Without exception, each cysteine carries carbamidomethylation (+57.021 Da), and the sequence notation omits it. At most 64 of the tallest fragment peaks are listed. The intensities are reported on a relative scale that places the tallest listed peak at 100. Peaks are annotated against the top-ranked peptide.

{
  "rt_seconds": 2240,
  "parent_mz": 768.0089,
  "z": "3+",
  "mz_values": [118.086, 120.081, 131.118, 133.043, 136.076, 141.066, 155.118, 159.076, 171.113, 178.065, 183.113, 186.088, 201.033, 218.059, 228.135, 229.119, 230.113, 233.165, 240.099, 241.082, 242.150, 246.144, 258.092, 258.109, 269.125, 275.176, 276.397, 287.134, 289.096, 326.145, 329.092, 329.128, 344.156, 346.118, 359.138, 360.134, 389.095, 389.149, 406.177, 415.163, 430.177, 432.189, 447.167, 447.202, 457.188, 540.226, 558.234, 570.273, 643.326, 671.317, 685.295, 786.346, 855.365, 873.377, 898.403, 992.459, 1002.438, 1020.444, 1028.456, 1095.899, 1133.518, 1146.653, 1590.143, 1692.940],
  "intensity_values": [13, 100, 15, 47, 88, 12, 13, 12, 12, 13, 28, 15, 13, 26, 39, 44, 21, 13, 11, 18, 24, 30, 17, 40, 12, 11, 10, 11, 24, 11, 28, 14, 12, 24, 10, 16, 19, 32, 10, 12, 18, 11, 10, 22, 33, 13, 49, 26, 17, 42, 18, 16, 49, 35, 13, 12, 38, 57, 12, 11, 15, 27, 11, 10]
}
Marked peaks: {"118.086": "y1 +V", "246.144": "y2 +Q", "406.177": "y3 +C", "359.138": "b3 +TPC", "430.177": "b4 +A", "558.234": "b5 +Q", "671.317": "b6 +L", "786.346": "b7 +N[+0.9840]", "873.377": "b8 +S", "1020.444": "b9 +F", "1133.518": "b10 +L", "228.135": "y2-18", "229.119": "y2-17", "389.149": "y3-17", "540.226": "b5-18", "855.365": "b8-18", "1002.438": "b9-18", "171.113": "a2", "643.326": "a6", "141.066": "GT-18 internal", "159.076": "GT internal", "186.088": "QG internal", "218.059": "GC internal", "230.113": "TQ internal", "240.099": "QE-18 internal", "242.150": "QL internal", "258.092": "PC internal", "258.109": "QE internal", "269.125": "GTQ-18 internal", "287.134": "GTQ internal", "289.096": "CQ internal", "329.128": "PCA internal", "344.156": "GTQG internal", "346.118": "QGC internal", "360.134": "CAQ internal", "447.167": "TQGC internal", "457.188": "PCAQ internal", "570.273": "PCAQL internal", "685.295": "PCAQLN[+0.9840] internal", "120.081": "immonium F", "133.043": "immonium C(cam)", "136.076": "immonium Y"}
Sequence: TPCAQLN[+0.9840]SFLQEYGTQGCQV
Estimated probability: 99%
Modifications: deamidation on N7; Molecular formula: C97H148N26O35S2; Bond coverage: 11 of 19; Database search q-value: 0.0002; Neutral mass: 2301.005 Da

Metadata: Proteolysis: trypsin. Spectra from Q Exactive.